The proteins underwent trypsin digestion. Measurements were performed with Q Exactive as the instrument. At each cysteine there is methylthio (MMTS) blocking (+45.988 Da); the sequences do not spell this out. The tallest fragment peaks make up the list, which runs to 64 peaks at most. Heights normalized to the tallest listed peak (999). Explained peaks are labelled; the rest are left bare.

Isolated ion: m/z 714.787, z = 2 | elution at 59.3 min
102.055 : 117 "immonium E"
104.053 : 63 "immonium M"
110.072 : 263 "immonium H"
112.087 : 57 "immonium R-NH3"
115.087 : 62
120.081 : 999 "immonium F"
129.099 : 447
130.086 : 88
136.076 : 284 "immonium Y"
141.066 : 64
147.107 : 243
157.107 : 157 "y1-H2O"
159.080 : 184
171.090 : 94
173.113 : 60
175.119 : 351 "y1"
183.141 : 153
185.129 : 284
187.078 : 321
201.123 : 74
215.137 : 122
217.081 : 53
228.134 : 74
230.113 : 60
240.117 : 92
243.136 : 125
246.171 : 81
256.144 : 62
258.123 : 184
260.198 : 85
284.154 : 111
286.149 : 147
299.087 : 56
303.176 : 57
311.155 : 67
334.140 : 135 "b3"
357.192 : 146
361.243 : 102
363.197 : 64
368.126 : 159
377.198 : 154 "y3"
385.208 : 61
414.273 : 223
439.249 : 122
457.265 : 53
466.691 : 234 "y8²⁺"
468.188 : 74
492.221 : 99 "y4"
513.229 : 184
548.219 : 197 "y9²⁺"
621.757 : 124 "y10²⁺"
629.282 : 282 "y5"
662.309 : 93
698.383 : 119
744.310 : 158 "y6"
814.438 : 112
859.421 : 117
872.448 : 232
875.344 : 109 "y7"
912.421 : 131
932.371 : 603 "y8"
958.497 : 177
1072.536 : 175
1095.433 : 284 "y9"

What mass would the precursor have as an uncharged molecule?
Applying (m/z − 1.00728) × 2 yields 1427.559 Da.

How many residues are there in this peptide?
Its length is 12 residues.

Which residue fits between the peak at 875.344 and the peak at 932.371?
Peak-to-peak difference 57.027; matches glycine (G), residue mass 57.021.

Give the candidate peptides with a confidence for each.
GEFYGMDHDMAR
Confidence: almost certain
Other candidates: -

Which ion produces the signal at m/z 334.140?
Ion: b3. m/z: 334.140. Corresponds to the first 3 residues (GEF), charge 1+.

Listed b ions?
b3.